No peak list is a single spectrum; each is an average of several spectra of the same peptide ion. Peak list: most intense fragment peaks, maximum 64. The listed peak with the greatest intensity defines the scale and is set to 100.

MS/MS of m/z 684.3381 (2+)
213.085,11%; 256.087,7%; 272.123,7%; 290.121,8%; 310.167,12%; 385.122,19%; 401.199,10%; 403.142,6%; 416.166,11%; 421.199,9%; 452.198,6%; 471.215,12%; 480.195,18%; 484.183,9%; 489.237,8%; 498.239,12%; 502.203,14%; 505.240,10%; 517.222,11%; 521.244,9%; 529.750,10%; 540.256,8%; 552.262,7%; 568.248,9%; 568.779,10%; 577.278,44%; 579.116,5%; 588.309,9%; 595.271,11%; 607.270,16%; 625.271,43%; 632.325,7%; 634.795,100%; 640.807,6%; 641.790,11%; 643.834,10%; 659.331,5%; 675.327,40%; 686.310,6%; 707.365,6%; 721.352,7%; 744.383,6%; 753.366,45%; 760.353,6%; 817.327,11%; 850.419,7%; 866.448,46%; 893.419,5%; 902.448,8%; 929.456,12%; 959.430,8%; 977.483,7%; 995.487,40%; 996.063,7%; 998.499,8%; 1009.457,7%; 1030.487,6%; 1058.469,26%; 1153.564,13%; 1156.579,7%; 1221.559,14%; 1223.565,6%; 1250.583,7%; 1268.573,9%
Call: VN[Deamidated]GTELKGEEYK
Estimated probability: 99%
Explained intensity: 68%
Residues the ladder does not order: none
Fragment ions:
213.085,11% <?>; 256.087,7% <?>; 272.123,7% <b3>; 290.121,8% <?>; 310.167,12% <y2>; 385.122,19% <?>; 401.199,10% <int(GTEL)>; 403.142,6% <int(N[Deamidated]GTE)>; 416.166,11% <?>; 421.199,9% <y3-H2O>; 452.198,6% <?>; 471.215,12% <?>; 480.195,18% <?>; 484.183,9% <b5-H2O>; 489.237,8% <y8-H2O²⁺>; 498.239,12% <y8²⁺>; 502.203,14% <b5>; 505.240,10% <?>; 517.222,11% <?>; 521.244,9% <b10-NH3²⁺>; 529.750,10% <b10²⁺>; 540.256,8% <y9-NH3²⁺>; 552.262,7% <?>; 568.248,9% <y4>; 568.779,10% <y10-NH3²⁺>; 577.278,44% <y10²⁺>; 579.116,5% <?>; 588.309,9% <?>; 595.271,11% <?>; 607.270,16% <y5-H2O>; 625.271,43% <y5>; 632.325,7% <?>; 634.795,100% <y11²⁺>; 640.807,6% <?>; 641.790,11% <?>; 643.834,10% <?>; 659.331,5% <?>; 675.327,40% <parent-H2O²⁺>; 686.310,6% <?>; 707.365,6% <?>; 721.352,7% <?>; 744.383,6% <?>; 753.366,45% <y6>; 760.353,6% <?>; 817.327,11% <?>; 850.419,7% <?>; 866.448,46% <y7>; 893.419,5% <?>; 902.448,8% <?>; 929.456,12% <b9>; 959.430,8% <?>; 977.483,7% <y8-H2O>; 995.487,40% <y8>; 996.063,7% <?>; 998.499,8% <?>; 1009.457,7% <?>; 1030.487,6% <a10>; 1058.469,26% <b10>; 1153.564,13% <y10>; 1156.579,7% <?>; 1221.559,14% <b11>; 1223.565,6% <?>; 1250.583,7% <y11-H2O>; 1268.573,9% <y11>

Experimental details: The specimen is from Zea mays. Note that fragmentation was by CID.